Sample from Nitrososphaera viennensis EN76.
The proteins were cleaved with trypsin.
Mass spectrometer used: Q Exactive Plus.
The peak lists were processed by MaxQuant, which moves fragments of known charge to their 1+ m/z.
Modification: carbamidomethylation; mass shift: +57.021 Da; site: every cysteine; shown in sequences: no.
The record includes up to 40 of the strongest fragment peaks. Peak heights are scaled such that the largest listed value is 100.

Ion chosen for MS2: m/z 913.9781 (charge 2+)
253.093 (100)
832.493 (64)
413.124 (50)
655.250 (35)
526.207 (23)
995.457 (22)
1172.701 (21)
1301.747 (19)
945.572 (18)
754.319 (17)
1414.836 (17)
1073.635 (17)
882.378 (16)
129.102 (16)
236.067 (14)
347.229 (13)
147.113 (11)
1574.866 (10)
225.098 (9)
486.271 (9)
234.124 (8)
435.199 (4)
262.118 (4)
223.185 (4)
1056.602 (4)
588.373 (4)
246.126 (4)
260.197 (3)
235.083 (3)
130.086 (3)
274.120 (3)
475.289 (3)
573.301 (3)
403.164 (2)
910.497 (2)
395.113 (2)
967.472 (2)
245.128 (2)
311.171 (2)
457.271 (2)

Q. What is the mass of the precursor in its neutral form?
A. Computed: 1825.942 Da. Method: (m/z − 1.00728) × 2.

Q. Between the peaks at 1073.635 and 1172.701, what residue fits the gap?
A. Observed difference: 99.066. Matching residue: valine (V). Residue mass: 99.068.

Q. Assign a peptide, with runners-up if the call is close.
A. DHCLEVQLPFLQSIK [confident, 99%]

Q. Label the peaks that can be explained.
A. 129.102 = y1-H2O | 130.086 = y1-NH3 | 147.113 = y1 | 225.098 = a2 | 235.083 = b2-H2O | 245.128 = PF internal | 246.126 = CL-CO internal | 253.093 = b2 | 260.197 = y2 | 274.120 = CL internal | 347.229 = y3 | 395.113 = b3-H2O | 403.164 = CLE internal | 413.124 = b3 | 475.289 = y4 | 486.271 = QLPF internal | 526.207 = b4 | 573.301 = PFLQS internal | 588.373 = y5 | 655.250 = b5 | 754.319 = b6 | 832.493 = y7 | 882.378 = b7 | 945.572 = y8 | 967.472 = a8 | 995.457 = b8 | 1056.602 = y9-NH3 | 1073.635 = y9 | 1172.701 = y10 | 1301.747 = y11 | 1414.836 = y12 | 1574.866 = y13